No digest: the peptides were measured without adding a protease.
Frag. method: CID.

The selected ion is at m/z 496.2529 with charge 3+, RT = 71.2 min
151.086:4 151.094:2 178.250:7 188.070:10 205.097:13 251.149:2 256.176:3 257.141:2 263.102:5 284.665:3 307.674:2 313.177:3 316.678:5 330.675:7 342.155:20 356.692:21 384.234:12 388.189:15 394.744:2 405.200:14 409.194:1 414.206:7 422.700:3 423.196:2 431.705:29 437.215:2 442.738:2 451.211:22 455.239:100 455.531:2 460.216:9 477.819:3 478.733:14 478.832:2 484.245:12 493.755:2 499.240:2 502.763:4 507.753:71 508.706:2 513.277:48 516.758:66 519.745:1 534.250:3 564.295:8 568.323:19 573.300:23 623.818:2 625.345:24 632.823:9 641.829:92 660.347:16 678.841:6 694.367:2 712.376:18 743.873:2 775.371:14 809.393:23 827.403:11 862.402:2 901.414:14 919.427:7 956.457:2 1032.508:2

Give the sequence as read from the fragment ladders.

Converting the precursor at m/z 496.2529 (3+) to neutral mass gives 1485.737 Da.

y series, C-terminal end first, starting from the mass of water plus a proton (19.018):
y1 205.097: +186.079 = W
y2 342.155: +137.058 = H
y3 455.239: +113.084 = L/I
y4 568.323: +113.084 = L/I
y5 625.345: +57.022 = G
y6 712.376: +87.031 = S
y7 827.403: +115.027 = D
From the final y ion to the whole peptide (MH+): 659.34 = unidentified residues

Take a proton (1.007) as the start and read the b series from the N-terminus:
b2 256.176: +255.169 = a gap consistent with R + V
b3 384.234: +128.058 = Q
b4 513.277: +129.043 = E
b5 660.347: +147.070 = F
b6 775.371: +115.024 = D
b7 862.402: +87.031 = S
b8 919.427: +57.025 = G
b9 1032.508: +113.081 = L/I
Mass difference, last b ion to MH+ minus H2O: 436.23 = unidentified residues

These singly charged ions give only part of the sequence: [255.169]QEFDSGLLHW. L is written for L/I.

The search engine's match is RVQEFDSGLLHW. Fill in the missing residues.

RV weighs 255.170, for the gap of 255.169.
Total: 1485.736 Da calculated, 1485.737 Da from the precursor.

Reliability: 0.99
Ion assignments:
205.097 → y1
251.149 → internal-LH
256.176 → b2
257.141 → b4²⁺
263.102 → internal-FD
284.665 → y4²⁺
313.177 → y5²⁺
330.675 → b5²⁺
342.155 → y2
356.692 → y6²⁺
384.234 → b3
388.189 → b6²⁺
405.200 → y7-H2O²⁺
414.206 → y7²⁺
422.700 → b7-H2O²⁺
423.196 → b7-NH3²⁺
431.705 → b7²⁺
451.211 → b8-H2O²⁺
455.239 → y3
460.216 → b8²⁺
478.733 → y8-H2O²⁺
507.753 → b9-H2O²⁺
513.277 → b4
516.758 → b9²⁺
564.295 → b10-H2O²⁺
568.323 → y4
573.300 → b10²⁺
625.345 → y5
632.823 → b11-H2O²⁺
641.829 → b11²⁺
660.347 → b5
694.367 → y6-H2O
712.376 → y6
743.873 → p²⁺
775.371 → b6
809.393 → y7-H2O
827.403 → y7
862.402 → b7
901.414 → b8-H2O
919.427 → b8
956.457 → y8-H2O
1032.508 → b9